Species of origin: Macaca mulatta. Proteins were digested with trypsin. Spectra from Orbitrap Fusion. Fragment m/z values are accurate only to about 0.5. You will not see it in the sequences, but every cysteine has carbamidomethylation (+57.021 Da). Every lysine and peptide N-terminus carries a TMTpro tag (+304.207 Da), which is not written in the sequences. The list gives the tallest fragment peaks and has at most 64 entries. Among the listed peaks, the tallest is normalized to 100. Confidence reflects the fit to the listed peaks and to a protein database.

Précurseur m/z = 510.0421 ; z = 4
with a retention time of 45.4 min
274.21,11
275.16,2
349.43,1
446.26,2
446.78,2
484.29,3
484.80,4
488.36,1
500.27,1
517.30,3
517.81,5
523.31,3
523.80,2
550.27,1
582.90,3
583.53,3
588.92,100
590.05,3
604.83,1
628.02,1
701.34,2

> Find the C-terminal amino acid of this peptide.
Arginine (R)

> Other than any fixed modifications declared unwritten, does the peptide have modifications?
No modification to report.

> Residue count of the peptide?
The peptide has 12 residues.

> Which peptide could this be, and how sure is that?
{"NKGHYQNVVDVR": 0.99}

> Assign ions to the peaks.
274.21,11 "y2+"
275.16,2 "none"
349.43,1 "none"
446.26,2 "none"
446.78,2 "none"
484.29,3 "none"
484.80,4 "none"
488.36,1 "none"
500.27,1 "none"
517.30,3 "none"
517.81,5 "none"
523.31,3 "b4++"
523.80,2 "none"
550.27,1 "none"
582.90,3 "none"
583.53,3 "none"
588.92,100 "b10+++"
590.05,3 "none"
604.83,1 "none"
628.02,1 "none"
701.34,2 "none"

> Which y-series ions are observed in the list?
y2.

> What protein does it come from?
Semenogelin II (A0A5F8AN13), residues 210 to 221 (not unique: other genes encoding it, 2).

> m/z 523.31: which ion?
It is b4++ at m/z 523.31: the first 4 residues (NKGH), charge 2+.